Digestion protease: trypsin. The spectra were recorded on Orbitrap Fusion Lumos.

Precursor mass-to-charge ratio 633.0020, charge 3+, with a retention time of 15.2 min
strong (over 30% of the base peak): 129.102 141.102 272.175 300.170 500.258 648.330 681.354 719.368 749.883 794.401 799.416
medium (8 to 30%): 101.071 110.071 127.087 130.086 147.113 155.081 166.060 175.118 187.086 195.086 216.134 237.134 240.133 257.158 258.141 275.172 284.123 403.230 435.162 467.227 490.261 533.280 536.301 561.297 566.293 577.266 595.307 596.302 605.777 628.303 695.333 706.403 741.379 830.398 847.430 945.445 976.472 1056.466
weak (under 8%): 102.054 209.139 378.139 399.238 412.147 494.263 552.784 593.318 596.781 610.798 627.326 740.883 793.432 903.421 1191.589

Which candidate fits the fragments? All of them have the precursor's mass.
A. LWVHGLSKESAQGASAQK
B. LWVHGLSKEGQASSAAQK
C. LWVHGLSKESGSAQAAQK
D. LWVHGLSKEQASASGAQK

D fits best. Matched b and y ions by option: 17 for A, 17 for B, 17 for C and 21 for D.

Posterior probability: 0.99
Fragment assignments: {"y1": 147.113, "y2": 275.172, "y4": 403.230, "y5": 490.261, "y6": 561.297, "y7": 648.330, "y8": 719.368, "y9": 847.430, "y10": 976.472, "y11 2+": 552.784, "y12": 1191.589, "y12 2+": 596.302, "y14 2+": 681.354, "y15 2+": 749.883, "y15 3+": 500.258, "y16 2+": 799.416, "y16 3+": 533.280, "y17 3+": 595.307, "b2": 300.170, "b3": 399.238, "b4": 536.301, "b5": 593.318, "b6": 706.403, "b7": 793.432, "y1-H2O": 129.102, "y1-NH3": 130.086, "y2-H2O": 257.158, "y2-NH3": 258.141, "y9-NH3": 830.398, "y15-H2O 2+": 740.883, "a2": 272.175, "prec-NH3 3+": 627.326, "internal HG": 195.086, "internal VH-CO": 209.139, "internal SK": 216.134, "internal VH": 237.134, "imm Q": 101.071, "imm E": 102.054, "imm H": 110.071}